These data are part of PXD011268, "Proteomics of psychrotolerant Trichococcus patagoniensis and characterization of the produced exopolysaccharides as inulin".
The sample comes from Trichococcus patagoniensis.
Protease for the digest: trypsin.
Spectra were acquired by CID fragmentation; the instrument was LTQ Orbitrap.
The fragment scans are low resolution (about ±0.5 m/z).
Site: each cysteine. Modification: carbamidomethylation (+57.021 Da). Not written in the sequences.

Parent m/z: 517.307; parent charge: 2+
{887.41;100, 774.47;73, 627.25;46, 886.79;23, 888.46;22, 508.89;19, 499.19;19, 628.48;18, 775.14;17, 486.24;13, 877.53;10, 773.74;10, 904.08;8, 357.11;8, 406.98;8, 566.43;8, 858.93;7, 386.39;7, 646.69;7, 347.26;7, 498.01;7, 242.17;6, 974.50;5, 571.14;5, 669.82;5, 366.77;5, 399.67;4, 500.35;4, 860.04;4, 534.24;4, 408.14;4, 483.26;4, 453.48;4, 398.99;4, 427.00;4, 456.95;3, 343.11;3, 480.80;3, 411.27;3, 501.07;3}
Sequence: RDILEFLK
Estimated probability: 98%
Modifications: none
Formula: C48H80N12O13
Calculated monoisotopic mass: 1032.5968 Da
Matched intensity: 53%
Backbone bonds with an ion: 4 of 7
Protein match: DeoR family transcriptional regulator (C8U37_11261, A0A2T5IJ15)
Protein's organism: Trichococcus patagoniensis
Precursor neutral mass: 1032.599 Da
Annotated peaks: 242.17 y2-18, 357.11 a3, 406.98 y3, 627.25 b5, 774.47 b6, 877.53 y7, 887.41 b7, 888.46 b7+i